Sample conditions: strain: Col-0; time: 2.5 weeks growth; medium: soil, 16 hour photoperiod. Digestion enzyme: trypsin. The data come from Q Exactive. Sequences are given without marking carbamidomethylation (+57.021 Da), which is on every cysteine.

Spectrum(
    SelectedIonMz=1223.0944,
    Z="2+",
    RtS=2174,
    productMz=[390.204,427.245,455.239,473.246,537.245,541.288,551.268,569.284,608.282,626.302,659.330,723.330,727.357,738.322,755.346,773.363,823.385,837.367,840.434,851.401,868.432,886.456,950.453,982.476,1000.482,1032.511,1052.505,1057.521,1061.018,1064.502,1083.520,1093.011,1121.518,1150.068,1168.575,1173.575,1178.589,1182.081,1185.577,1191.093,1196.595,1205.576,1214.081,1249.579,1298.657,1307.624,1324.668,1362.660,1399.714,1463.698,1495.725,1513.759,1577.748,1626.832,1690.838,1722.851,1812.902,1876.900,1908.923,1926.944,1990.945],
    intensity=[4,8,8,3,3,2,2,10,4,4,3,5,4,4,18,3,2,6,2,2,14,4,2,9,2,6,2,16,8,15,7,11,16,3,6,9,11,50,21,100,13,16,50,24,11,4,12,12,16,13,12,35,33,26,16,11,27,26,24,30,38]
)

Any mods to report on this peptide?
Yes, the following: oxidation on M18.

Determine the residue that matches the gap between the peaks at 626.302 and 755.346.
The difference is 129.044, which corresponds to glutamate (E), residue mass 129.043.

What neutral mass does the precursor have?
2444.174 Da, the result of (m/z minus 1.00728) times 2.

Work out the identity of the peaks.
390.204: y3, 537.245: y4, 723.330: y5, 837.367: y6, 950.453: y7, 1064.502: y8, 1121.518: y9, 1249.579: y10, 1362.660: y11, 1463.698: y12, 1577.748: y13, 1690.838: y14, 1876.900: y16, 1990.945: y17, 1093.011: y19^2, 455.239: b4, 569.284: b5, 626.302: b6, 755.346: b7, 868.432: b8, 982.476: b9, 1083.520: b10, 1196.595: b11, 1324.668: b12, 1495.725: b14, 1722.851: b16, 1908.923: b17, 473.246: y4-CH4SO, 659.330: y5-CH4SO, 886.456: y7-CH4SO, 1057.521: y9-CH4SO, 1185.577: y10-CH4SO, 1298.657: y11-CH4SO, 1399.714: y12-CH4SO, 1513.759: y13-CH4SO, 1626.832: y14-CH4SO, 1812.902: y16-CH4SO, 1926.944: y17-CH4SO, 1061.018: y19-CH4SO^2, 551.268: b5-H2O, 738.322: b7-NH3, 851.401: b8-NH3, 1178.589: b11-H2O, 1307.624: b12-NH3, 427.245: a4, 541.288: a5, 727.357: a7, 840.434: a8, 1191.093: precursor-CH4SO^2, 1214.081: precursor-H2O^2

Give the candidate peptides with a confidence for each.
FLGHNGEINTIQGNLNWM(ox)QSR
Estimated probability: 0.99

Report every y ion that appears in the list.
y3, y4, y5, y6, y7, y8, y9, y10, y11, y12, y13, y14, y16, y17 and y19.

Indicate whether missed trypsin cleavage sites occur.
None.